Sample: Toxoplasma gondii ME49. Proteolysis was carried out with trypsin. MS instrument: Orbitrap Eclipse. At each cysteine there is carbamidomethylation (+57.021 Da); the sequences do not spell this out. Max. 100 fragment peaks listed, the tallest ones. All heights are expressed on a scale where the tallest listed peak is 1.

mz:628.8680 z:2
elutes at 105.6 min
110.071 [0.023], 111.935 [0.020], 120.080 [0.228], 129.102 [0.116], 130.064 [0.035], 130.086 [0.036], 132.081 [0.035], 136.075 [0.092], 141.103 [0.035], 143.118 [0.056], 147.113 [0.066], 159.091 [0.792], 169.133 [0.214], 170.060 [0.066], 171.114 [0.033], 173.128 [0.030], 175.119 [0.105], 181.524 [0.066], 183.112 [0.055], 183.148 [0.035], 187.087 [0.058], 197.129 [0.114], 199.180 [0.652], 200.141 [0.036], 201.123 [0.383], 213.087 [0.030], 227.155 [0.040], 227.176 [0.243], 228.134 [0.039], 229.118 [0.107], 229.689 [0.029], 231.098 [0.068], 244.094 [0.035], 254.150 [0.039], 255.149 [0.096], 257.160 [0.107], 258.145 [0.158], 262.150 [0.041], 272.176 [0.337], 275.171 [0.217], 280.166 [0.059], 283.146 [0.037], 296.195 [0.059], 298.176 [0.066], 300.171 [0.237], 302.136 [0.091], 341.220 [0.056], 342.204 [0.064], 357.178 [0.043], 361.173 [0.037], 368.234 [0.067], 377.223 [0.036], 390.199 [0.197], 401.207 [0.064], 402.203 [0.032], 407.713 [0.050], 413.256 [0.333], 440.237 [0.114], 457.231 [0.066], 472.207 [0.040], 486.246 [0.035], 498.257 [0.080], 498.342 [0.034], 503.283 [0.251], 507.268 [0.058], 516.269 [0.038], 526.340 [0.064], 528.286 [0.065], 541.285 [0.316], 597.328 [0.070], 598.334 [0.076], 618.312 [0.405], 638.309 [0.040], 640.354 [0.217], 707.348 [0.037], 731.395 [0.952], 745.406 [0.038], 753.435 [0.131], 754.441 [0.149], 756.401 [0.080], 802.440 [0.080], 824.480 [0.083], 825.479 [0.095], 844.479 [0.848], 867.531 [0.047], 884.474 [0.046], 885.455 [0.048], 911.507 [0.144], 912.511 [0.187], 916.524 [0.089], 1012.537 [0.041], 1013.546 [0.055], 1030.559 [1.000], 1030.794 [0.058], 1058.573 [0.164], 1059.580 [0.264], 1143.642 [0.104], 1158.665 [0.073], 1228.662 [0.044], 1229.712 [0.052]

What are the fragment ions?
147.113 [y1 +K], 275.171 [y2 +Q], 390.199 [y3 +D], 503.283 [y4 +L], 618.312 [y5 +D], 731.395 [y6 +L], 844.479 [y7 +L], 1030.559 [y8 +W], 1143.642 [y9 +L], 227.176 [b2 +LL], 413.256 [b3 +W], 526.340 [b4 +L], 867.531 [b7 +LDL], 129.102 [y1-H2O], 130.086 [y1-NH3], 257.160 [y2-H2O], 258.145 [y2-NH3], 507.268 [y8-NH3²⁺], 199.180 [a2], 498.342 [a4], 201.123 [internal LD-CO], 229.118 [internal LD], 244.094 [internal DQ], 272.176 [internal LW-CO], 300.171 [internal LW], 342.204 [internal LLD], 357.178 [internal LDQ], 457.231 [internal LDLD], 472.207 [internal DLDQ], 528.286 [internal WLLD], 159.091 [Imm-W]

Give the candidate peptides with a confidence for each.
LLWLLDLDQK (confidence 99%)

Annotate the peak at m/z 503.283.
m/z 503.283 is identified as y4, representing the last 4 residues (LDQK), charge 1+.

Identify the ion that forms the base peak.
The annotation at m/z 1030.559 is y8, which stands for the last 8 residues (WLLDLDQK), charge 1+.

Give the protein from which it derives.
CLU central domain-containing protein (TGME49_298010, S8FEI7), residues 1683 to 1692.

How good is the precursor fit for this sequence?
Theoretical m/z 628.8661; mass error +3.0 ppm.